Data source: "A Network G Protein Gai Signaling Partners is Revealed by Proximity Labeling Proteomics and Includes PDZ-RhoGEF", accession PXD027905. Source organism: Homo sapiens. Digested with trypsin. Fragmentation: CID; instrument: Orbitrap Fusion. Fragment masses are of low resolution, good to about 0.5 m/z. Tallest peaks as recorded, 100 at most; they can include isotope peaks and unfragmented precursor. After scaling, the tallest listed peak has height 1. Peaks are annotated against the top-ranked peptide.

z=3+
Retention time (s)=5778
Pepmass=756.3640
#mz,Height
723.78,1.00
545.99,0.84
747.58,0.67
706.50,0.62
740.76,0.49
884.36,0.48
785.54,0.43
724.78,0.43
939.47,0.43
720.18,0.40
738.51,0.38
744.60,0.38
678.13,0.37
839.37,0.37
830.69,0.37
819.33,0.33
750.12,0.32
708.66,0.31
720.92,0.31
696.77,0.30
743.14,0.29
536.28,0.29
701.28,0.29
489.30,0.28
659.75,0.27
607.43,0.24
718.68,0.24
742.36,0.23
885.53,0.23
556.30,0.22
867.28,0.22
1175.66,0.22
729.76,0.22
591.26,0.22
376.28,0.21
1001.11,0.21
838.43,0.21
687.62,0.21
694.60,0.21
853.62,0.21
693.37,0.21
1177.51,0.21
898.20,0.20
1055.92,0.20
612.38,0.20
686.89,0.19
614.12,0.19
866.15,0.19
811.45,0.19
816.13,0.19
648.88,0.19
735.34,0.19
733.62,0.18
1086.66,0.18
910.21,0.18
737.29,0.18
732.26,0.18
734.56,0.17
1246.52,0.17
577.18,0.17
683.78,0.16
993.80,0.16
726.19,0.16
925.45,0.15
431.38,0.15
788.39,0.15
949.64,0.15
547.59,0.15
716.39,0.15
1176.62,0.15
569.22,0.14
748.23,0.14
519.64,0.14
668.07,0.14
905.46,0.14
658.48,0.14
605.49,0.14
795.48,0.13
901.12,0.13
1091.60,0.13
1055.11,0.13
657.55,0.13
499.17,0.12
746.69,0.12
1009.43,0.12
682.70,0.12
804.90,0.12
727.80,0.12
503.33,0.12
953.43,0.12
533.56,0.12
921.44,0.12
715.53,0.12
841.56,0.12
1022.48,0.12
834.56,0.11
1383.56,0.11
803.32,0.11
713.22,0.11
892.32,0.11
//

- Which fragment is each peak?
  706.50 -> b9-18^2; 884.36 -> b5; 785.54 -> b4; 939.47 -> y6; 678.13 -> y4; 830.69 -> b11^2; 536.28 -> y2; 607.43 -> y3; 885.53 -> b5+i; 591.26 -> b7^2; 376.28 -> y1; 838.43 -> y5; 1246.52 -> y8; 795.48 -> b10^2; 921.44 -> y6-18; 715.53 -> b9^2; 1383.56 -> y9

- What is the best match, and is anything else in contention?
  (tmt)-MTWHVHC(cam)FTC(cam)AAC(cam)K(tmt) (near certain)

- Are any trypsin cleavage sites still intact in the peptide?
  None.

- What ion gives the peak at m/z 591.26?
  m/z 591.26 = b7^2; the first 7 residues (MTWHVHC), charge 2+.